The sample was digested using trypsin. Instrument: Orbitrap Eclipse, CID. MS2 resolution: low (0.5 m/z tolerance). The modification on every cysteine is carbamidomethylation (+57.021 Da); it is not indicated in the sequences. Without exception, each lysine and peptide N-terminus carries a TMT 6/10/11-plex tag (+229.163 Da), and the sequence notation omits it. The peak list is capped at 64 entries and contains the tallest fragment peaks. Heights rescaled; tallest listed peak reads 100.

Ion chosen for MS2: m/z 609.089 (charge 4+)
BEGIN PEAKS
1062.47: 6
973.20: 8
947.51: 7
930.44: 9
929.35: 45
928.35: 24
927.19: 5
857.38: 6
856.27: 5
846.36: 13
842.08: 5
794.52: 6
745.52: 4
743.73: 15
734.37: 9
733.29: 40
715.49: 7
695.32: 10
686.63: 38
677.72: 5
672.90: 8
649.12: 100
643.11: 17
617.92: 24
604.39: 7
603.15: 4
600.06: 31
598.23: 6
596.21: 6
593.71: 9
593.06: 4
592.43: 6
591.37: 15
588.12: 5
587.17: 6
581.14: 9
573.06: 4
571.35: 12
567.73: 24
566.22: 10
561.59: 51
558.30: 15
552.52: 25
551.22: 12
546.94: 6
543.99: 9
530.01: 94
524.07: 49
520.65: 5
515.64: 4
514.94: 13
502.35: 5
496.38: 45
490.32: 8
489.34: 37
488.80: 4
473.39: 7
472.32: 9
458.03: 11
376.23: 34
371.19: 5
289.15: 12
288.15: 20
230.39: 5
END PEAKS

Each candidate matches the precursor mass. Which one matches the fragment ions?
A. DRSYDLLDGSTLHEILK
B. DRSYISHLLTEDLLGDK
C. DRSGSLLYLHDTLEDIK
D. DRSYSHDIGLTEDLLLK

C, i.e. DRSGSLLYLHDTLEDIK. Matched ions (b and y): 11 for A, 10 for B, 20 for C and 11 for D.

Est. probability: 0.99
Peak annotations:
376.23 y(1)
489.34 y(2)
604.39 y(3)
733.29 y(4)
846.36 y(5)
947.51 y(6)
1062.47 y(7)
600.06 y(8)^2
561.59 b(8)^2
617.92 b(9)^2
458.03 b(10)^3
743.73 b(11)^2
496.38 b(11)^3
794.52 b(12)^2
530.01 b(12)^3
567.73 b(13)^3
973.20 b(15)^2
649.12 b(15)^3
472.32 y(2)-NH3
571.35 b(3)-NH3
552.52 b(8)-H2O^2
686.63 b(10)^2 or b(16)^3
490.32 y(2)+i
734.37 y(4)+i